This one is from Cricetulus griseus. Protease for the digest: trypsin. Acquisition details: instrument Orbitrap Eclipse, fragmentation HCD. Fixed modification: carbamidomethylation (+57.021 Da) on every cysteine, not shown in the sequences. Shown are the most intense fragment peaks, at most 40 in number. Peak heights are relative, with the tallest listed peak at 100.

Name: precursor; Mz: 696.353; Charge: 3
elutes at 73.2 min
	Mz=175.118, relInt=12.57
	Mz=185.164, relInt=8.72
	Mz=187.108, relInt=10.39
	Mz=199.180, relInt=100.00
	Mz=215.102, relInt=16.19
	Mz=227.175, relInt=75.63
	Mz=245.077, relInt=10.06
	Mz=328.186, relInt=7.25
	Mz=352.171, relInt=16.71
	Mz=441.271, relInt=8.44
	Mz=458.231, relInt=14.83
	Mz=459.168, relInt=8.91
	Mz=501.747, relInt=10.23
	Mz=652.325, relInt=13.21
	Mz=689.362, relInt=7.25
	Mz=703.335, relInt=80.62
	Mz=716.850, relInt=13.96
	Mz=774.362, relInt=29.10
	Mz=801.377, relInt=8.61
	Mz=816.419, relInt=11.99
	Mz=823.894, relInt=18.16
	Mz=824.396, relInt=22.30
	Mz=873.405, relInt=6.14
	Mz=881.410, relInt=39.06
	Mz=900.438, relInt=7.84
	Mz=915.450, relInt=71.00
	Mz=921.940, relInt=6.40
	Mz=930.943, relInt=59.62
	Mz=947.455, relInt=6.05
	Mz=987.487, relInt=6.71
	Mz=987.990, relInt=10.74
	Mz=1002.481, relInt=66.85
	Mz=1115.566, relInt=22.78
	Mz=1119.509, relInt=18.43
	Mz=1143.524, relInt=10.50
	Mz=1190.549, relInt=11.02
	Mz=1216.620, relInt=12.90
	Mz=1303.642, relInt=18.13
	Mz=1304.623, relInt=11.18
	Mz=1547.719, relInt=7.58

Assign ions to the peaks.
y1 = 175.118, internal-VD-CO = 187.108, a2 = 199.180, internal-VD = 215.102, b2 = 227.175, internal-DE = 245.077, internal-LVD = 328.186, b4 = 441.271, y7++ = 458.231, internal-DVDE = 459.168, y8++ = 501.747, y11++ = 652.325, y5 = 689.362, y12++ = 716.850, y13++ = 774.362, y6-NH3 = 801.377, y14++ = 823.894, y14++ iso1 = 824.396, y15++ = 881.410, y7 = 915.450, y16-H2O++ = 921.940, y16++ = 930.943, y17++ = 987.487, y17++ iso1 = 987.990, y8 = 1002.481, y9 = 1115.566, y10 = 1216.620, y11 = 1303.642, y13 = 1547.719

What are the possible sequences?
- LLVDVDESTLSPEEQKER, probability 99%

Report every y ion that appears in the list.
y1, y5, y7, y8, y9, y10, y11, y12, y13, y14, y15, y16 and y17.